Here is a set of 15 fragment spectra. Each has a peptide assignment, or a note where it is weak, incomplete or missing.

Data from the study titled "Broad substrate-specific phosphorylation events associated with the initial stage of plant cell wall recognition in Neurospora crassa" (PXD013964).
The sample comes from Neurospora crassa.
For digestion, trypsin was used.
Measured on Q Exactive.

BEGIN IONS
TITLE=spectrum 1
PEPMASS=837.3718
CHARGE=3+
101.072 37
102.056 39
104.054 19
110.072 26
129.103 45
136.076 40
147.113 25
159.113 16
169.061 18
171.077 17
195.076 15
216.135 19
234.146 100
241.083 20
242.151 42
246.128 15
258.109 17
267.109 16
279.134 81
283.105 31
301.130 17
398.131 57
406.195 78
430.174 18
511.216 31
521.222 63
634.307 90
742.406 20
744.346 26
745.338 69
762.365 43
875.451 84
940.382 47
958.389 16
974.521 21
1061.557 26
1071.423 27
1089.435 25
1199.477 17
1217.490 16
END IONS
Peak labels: no assignments
Best hit: no peptide assigned

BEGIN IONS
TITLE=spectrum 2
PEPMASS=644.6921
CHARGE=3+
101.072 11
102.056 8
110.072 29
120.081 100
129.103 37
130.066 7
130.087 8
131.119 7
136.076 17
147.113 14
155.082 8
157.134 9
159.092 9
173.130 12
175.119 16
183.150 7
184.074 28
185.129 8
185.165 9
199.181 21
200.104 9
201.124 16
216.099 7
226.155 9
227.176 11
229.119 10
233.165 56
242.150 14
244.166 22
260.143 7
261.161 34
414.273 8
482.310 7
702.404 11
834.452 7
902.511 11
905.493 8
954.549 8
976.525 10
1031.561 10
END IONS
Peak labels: no assignments
Best hit: unknown

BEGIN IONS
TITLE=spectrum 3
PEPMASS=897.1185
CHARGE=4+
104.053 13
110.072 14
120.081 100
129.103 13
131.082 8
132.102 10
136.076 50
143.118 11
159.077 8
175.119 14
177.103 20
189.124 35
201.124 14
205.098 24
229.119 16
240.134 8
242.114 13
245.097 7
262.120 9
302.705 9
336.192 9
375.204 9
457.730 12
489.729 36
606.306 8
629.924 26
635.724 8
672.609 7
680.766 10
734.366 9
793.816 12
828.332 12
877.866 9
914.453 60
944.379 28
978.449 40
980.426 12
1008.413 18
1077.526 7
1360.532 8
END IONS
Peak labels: no assignments
Best hit: unknown

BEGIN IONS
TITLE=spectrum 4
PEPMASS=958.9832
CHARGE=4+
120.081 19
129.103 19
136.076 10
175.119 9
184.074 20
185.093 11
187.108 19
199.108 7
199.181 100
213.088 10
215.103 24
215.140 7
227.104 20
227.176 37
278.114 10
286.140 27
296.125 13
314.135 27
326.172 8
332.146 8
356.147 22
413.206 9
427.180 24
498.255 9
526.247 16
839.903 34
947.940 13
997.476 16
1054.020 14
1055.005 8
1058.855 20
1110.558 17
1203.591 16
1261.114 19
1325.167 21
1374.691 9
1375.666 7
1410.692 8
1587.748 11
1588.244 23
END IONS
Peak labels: no assignments
Best hit: no confident match

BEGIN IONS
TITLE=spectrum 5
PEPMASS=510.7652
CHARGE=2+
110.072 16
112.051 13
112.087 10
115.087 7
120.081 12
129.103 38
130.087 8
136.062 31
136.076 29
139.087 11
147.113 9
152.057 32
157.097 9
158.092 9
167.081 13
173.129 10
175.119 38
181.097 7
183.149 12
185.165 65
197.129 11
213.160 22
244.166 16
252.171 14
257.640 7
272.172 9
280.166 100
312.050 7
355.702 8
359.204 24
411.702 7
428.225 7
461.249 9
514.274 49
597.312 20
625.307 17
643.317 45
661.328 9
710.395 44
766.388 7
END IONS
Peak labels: 112.087 (immonium R-NH3), 158.092 (y1-NH3), 175.119 (y1), 185.165 (a2), 213.160 (b2), 257.640 (y4++), 355.702 (y6-H3PO4++), 514.274 (y4), 597.312 (y5-H3PO4), 710.395 (y6-H3PO4)
Best hit: IVLT(+79.97)PQNR (80%)

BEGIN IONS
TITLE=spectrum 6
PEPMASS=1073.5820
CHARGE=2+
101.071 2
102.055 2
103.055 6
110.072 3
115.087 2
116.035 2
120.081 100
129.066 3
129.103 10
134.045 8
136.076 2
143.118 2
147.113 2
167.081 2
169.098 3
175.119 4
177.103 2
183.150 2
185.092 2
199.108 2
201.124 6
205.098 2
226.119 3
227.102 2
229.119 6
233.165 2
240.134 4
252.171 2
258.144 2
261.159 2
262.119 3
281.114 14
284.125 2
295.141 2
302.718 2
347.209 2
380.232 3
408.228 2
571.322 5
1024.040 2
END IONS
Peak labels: no assignments
Best hit: none found

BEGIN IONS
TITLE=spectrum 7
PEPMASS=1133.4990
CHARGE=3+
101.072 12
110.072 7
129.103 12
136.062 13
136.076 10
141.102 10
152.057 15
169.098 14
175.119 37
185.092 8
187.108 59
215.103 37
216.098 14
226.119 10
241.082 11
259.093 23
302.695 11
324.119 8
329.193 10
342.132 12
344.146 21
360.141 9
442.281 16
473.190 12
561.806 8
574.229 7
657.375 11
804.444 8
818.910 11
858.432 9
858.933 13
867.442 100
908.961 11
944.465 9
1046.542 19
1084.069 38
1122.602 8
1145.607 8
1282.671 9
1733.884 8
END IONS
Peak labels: no assignments
Best hit: no peptide assigned

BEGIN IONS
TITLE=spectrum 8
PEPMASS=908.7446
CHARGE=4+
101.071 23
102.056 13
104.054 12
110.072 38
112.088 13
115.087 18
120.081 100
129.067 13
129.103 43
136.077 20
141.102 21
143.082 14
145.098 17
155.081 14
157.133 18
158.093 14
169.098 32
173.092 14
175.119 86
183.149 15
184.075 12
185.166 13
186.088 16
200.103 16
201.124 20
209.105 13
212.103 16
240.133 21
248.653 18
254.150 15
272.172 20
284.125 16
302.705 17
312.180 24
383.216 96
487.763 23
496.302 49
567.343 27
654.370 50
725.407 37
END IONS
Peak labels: 102.056 (immonium E), 110.072 (immonium H), 112.088 (immonium R-NH3), 158.093 (y1-NH3), 175.119 (y1), 248.653 (y4++), 312.180 (y2), 496.302 (y4), 567.343 (y5)
Best hit: KTPSLNGSDAKEVIADISAVNTELIISLANAALHR (30%)

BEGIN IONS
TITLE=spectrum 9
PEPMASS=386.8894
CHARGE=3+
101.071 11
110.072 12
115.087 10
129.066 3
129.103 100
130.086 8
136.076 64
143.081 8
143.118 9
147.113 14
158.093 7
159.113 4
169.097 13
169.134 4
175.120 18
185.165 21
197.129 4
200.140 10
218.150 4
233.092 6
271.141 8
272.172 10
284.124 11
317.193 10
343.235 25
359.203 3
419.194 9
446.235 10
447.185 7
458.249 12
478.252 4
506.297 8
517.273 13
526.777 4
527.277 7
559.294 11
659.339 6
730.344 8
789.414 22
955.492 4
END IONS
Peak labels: 129.103 (y1-H2O), 130.086 (y1-NH3), 136.076 (immonium Y), 143.118 (a2), 147.113 (y1), 284.124 (int. PAD), 343.235 (y3), 447.185 (int. PADY), 506.297 (y4), 789.414 (y7)
Best hit: VAAKPADYPVK (90%)
Matched intensity: 51% | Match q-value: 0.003 | Protein's organism: Neurospora crassa

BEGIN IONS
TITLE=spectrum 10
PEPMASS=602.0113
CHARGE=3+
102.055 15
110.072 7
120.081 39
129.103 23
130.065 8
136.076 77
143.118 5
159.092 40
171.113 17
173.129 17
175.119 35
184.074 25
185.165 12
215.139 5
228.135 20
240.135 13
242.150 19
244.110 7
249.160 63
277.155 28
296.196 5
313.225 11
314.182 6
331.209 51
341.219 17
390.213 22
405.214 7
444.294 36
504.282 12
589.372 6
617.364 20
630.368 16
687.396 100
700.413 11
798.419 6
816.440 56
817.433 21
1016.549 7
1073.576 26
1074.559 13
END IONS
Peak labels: no assignments
Best hit: no reliable match

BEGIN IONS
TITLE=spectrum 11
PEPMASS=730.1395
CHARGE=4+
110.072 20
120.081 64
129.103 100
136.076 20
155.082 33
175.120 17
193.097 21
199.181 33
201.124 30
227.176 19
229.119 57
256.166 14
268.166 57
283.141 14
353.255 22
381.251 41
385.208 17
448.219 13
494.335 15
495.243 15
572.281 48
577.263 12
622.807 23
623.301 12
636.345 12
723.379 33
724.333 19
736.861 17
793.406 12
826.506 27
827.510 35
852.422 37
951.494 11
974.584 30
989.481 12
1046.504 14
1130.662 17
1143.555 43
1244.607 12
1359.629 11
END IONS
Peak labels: no assignments
Best hit: none found

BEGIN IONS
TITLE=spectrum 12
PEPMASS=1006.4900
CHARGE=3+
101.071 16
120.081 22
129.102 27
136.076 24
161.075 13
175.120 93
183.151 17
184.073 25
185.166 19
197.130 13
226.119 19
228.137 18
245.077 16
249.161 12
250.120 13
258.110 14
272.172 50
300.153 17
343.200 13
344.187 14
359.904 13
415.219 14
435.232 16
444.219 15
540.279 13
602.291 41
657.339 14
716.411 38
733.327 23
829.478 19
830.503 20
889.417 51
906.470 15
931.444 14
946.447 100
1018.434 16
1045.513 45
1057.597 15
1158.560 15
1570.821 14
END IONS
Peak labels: no assignments
Best hit: no peptide assigned

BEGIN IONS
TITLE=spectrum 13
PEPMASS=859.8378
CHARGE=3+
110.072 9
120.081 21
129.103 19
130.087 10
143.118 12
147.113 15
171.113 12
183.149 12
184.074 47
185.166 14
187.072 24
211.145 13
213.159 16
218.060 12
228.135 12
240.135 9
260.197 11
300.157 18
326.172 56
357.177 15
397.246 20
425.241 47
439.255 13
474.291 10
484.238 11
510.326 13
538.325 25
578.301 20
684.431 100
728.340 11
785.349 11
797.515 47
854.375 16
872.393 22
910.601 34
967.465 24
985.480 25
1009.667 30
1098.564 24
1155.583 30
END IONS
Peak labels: no assignments
Best hit: not identified

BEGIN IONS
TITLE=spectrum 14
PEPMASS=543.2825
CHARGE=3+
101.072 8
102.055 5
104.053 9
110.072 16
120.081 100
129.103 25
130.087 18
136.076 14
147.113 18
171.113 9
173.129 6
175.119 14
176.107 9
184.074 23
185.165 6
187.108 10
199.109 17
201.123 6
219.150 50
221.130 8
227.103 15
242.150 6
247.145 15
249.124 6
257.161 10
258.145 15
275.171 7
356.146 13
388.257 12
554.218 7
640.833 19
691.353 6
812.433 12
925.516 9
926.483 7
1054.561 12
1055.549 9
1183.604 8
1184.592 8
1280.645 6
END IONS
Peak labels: no assignments
Best hit: none found

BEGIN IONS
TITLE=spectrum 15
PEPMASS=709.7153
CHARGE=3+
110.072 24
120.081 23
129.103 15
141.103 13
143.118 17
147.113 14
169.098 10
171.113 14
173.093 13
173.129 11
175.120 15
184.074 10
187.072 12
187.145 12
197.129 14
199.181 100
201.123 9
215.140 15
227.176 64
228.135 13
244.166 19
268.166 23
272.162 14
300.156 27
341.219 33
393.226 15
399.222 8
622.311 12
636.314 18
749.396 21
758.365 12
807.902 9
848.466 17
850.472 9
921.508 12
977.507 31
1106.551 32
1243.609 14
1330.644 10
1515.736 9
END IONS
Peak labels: no assignments
Best hit: no confident match